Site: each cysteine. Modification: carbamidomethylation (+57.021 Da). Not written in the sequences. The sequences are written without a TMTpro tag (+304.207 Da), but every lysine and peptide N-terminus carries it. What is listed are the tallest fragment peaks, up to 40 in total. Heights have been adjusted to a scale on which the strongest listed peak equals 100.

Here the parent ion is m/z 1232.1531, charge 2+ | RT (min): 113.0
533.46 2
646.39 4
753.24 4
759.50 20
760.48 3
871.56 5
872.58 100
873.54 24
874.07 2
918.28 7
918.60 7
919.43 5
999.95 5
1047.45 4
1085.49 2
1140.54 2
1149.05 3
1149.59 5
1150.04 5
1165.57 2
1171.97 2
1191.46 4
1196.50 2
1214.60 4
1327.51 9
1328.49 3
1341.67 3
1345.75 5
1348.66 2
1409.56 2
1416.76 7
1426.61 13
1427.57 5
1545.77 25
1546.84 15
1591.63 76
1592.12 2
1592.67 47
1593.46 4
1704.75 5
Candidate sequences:
  VELLIPDFNAEPDQLAEVF 90%
Molecular formula: C108[13C]7H176N22[15N]2O35
Calculated monoisotopic mass: 2462.2905 Da
Intensity explained: 68%
Cleavages seen: 7 of 18
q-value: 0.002
Source protein: Lipoyl synthase (lipA, A0ABY3WSX5)
Organism: Streptomyces formicae
Precursor neutral mass: 2462.292 Da
Marked peaks: 533.46 (b2), 646.39 (b3), 759.50 (b4), 760.48 (b4 M+1), 872.58 (b5), 873.54 (b5 M+1), 918.60 (y8), 919.43 (y8 M+1), 1047.45 (y9), 1214.60 (y11-H2O), 1345.75 (b9), 1416.76 (b10), 1545.77 (b11), 1546.84 (b11 M+1), 1591.63 (y14), 1704.75 (y15)

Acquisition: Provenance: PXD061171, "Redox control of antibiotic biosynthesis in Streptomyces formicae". Species of origin: Streptomyces formicae. Sample details: material: whole-cell biomass; medium: SFM agar; time: 5 days growth. The protease used was trypsin. Mass spectrometer Orbitrap Eclipse, fragmentation CID. Fragment tolerance: 0.5 m/z.